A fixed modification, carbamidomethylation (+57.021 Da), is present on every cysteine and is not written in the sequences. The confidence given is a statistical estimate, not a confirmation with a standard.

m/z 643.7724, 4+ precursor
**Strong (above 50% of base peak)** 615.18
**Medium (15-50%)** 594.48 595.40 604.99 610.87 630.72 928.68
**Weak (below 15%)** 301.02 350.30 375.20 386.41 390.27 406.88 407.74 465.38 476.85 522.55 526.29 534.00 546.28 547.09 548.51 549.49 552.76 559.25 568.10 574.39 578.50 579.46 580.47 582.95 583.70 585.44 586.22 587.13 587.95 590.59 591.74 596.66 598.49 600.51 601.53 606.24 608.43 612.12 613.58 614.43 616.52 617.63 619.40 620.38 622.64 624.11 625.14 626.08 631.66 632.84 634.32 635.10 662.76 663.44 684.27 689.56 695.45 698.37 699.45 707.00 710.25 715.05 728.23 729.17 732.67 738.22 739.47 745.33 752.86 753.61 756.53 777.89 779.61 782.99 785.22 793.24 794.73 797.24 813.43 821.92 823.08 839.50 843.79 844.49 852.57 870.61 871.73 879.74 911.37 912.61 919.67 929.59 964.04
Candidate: QLSTREDGT(+79.97)DDDDDDDVPISKR (confidence 80%); QLS(+79.97)TREDGTDDDDDDDVPISKR (confidence 15%)
Precursor neutral mass: 2571.060 Da
Fragment matches, assuming the first:
* 350.30 = y6^2
* 600.51 = y5
* 601.53 = y5+i
* 619.40 = parent-98^4
* 695.45 = y12^2
* 777.89 = y20^3
* 843.79 = y14^2

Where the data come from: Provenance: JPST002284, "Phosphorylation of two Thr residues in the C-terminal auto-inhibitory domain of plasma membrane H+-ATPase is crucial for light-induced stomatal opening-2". Derived from Arabidopsis thaliana. Recorded for this sample: material: guard cell protoplasts; extract: phosphopeptide enrichment (HAMMOC titania). Digestion enzyme: trypsin. The measurements were made on LTQ Orbitrap. Fragment masses are of low resolution, good to about 0.5 m/z.